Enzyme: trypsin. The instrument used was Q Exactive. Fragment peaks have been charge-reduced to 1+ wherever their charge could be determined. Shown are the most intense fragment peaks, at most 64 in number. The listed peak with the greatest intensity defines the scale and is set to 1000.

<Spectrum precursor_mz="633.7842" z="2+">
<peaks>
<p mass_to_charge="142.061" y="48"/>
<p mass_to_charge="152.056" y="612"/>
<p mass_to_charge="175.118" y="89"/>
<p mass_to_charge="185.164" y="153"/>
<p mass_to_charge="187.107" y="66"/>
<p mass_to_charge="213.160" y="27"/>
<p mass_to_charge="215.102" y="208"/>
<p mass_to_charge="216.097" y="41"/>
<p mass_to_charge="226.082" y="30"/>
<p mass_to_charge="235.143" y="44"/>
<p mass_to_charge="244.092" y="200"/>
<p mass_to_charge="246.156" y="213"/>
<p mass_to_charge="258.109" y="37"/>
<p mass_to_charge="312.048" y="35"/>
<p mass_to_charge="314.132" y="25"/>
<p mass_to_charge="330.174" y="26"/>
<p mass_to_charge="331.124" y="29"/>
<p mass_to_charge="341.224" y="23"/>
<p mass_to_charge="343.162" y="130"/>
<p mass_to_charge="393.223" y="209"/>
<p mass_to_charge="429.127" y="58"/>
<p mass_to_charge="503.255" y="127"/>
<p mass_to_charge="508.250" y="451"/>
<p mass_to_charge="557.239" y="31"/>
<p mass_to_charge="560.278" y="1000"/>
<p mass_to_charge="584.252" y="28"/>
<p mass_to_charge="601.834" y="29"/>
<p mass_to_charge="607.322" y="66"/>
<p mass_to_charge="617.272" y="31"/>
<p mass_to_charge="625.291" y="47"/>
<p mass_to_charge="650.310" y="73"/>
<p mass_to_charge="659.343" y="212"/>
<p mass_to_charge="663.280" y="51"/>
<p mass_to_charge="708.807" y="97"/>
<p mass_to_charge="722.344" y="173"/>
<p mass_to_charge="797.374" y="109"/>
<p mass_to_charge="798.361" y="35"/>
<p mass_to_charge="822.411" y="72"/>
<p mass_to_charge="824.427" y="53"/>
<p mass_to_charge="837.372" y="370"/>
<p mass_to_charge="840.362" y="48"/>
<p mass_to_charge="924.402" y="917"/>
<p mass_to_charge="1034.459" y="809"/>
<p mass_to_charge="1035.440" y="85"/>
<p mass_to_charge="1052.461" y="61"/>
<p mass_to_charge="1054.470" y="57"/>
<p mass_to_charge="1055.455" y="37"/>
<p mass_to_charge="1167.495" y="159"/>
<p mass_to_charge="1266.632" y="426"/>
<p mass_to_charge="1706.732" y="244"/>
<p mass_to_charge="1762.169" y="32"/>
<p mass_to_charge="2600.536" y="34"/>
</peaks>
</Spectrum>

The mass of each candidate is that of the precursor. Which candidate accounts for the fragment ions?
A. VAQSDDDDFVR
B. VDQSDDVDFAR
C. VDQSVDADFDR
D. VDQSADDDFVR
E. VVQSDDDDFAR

Best fit: B
b and y ion matches: 3 for A, 13 for B, 8 for C, 8 for D and 6 for E.

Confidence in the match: 99%
Peak identities: 175.118 -> y1, 187.107 -> a2, 215.102 -> b2, 216.097 -> int. QS, 244.092 -> int. DQ, 246.156 -> y2, 331.124 -> int. DQS, 343.162 -> b3, 393.223 -> y3, 508.250 -> y4, 584.252 -> y10(2+), 607.322 -> y5, 722.344 -> y6, 837.372 -> y7, 924.402 -> y8, 1034.459 -> y9-H2O, 1035.440 -> y9-NH3, 1052.461 -> y9, 1167.495 -> y10